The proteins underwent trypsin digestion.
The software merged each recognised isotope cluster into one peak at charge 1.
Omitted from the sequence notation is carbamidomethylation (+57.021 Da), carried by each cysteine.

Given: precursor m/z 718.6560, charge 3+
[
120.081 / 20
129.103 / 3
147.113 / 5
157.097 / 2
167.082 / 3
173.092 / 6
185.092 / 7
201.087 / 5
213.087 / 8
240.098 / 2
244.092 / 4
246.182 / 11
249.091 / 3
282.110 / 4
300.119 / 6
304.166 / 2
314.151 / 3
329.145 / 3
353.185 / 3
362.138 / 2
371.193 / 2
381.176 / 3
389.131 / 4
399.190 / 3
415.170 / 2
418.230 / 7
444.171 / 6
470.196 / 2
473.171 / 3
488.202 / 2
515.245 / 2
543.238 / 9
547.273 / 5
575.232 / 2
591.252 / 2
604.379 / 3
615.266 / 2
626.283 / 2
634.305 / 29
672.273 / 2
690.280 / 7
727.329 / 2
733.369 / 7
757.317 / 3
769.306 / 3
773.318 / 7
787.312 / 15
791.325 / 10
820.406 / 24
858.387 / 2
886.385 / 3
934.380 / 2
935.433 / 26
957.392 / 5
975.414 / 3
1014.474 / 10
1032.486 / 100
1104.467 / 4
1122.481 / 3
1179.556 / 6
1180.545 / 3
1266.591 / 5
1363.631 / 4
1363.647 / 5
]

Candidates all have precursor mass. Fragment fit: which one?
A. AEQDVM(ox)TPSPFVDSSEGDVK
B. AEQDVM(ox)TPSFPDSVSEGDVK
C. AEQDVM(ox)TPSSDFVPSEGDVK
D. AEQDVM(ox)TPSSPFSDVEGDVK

B.

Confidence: firm
Fragment ions: 120.08 imm F | 129.10 y1-H2O | 147.11 y1 | 157.10 int(PS-CO) | 167.08 int(PS-H2O) | 173.09 a2 | 185.09 int(PS) | 201.09 b2 | 213.09 int(PD) | 244.09 int(QD) | 246.18 y2 | 249.09 int(M(ox)T) | 282.11 int(PDS-H2O) | 300.12 int(PDS) | 329.15 b3 | 362.14 int(DVM(ox)) | 389.13 int(SEGD) | 399.19 int(PDSV) | 418.23 y4 | 444.17 b4 | 515.25 a5 | 543.24 b5 | 547.27 y5 | 615.27 int(PDSVSE) | 626.28 b6-CH4SO | 634.31 y6 | 672.27 b6-H2O | 690.28 b6 | 727.33 b7-CH4SO | 733.37 y7 | 773.32 b7-H2O | 791.33 b7 | 820.41 y8 | 935.43 y9 | 957.39 b9-H2O | 975.41 b9 | 1014.47 y10-H2O | 1032.49 y10 | 1104.47 b10-H2O | 1122.48 b10 | 1179.56 y11 | 1266.59 y12 | 1363.63 y13